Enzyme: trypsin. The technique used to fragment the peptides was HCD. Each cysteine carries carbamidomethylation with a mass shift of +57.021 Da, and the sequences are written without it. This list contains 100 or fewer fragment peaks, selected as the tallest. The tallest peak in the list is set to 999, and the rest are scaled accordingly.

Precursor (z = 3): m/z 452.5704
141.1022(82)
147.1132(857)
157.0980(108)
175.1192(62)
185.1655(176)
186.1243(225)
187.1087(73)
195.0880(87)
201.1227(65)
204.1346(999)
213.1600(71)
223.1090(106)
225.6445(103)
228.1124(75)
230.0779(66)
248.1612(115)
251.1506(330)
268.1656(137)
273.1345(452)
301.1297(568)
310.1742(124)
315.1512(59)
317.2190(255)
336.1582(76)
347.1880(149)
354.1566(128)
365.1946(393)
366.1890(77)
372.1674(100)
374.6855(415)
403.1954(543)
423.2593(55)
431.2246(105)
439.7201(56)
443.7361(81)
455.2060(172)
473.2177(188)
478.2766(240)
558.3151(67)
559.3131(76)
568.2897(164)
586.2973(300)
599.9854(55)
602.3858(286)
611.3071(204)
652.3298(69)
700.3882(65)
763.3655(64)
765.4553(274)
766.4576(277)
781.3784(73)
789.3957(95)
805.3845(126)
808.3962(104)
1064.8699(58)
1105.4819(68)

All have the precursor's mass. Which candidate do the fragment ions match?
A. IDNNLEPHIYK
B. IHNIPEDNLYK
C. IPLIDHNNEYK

IHNIPEDNLYK, option B.

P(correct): 0.99
Ions assigned:
mz,ion
147.1132,y1
251.1506,b2
310.1742,y2
347.1880,b3-H2O
365.1946,b3
423.2593,y3
439.7201,y7²⁺
478.2766,b4
652.3298,y5
763.3655,y6-H2O
781.3784,y6